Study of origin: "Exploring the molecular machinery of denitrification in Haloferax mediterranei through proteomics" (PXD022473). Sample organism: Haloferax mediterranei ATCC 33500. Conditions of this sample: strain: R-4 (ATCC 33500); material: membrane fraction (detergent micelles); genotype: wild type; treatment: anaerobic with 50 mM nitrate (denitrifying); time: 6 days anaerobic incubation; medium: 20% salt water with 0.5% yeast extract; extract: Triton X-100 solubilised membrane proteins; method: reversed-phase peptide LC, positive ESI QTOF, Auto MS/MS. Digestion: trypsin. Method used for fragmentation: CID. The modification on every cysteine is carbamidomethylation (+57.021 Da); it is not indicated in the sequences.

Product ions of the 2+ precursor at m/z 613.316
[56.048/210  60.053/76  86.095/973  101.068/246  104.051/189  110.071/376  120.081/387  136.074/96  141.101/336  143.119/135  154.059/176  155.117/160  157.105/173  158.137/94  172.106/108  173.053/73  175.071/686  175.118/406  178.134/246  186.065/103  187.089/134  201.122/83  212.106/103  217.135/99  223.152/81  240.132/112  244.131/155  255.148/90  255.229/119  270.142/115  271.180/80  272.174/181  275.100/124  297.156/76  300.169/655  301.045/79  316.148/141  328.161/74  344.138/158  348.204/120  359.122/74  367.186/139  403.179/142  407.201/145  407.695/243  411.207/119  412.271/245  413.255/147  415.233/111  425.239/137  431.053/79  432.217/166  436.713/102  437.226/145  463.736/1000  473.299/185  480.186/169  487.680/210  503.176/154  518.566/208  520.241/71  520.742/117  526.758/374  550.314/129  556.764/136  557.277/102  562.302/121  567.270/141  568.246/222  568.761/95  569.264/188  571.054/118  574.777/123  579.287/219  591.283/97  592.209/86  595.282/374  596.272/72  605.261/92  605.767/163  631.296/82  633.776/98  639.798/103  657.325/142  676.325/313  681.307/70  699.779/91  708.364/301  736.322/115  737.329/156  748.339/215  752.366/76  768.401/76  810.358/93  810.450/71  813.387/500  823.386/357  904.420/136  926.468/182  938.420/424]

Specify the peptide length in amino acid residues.
It contains 10 residues.

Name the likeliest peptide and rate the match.
* IWLHDESGLR, 85%

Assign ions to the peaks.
{"immonium L/I": 86.095, "immonium H": 110.071, "y1": 175.118, "y2-NH3": 271.180, "a2": 272.174, "b2": 300.169, "y7^2": 407.201, "b3": 413.255, "y4-NH3": 415.233, "internal WLH": 437.226, "y8^2": 463.736, "b4": 550.314, "y6": 676.325, "y7": 813.387, "y8": 926.468, "b8": 938.420}

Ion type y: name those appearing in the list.
y1, y6, y7 and y8.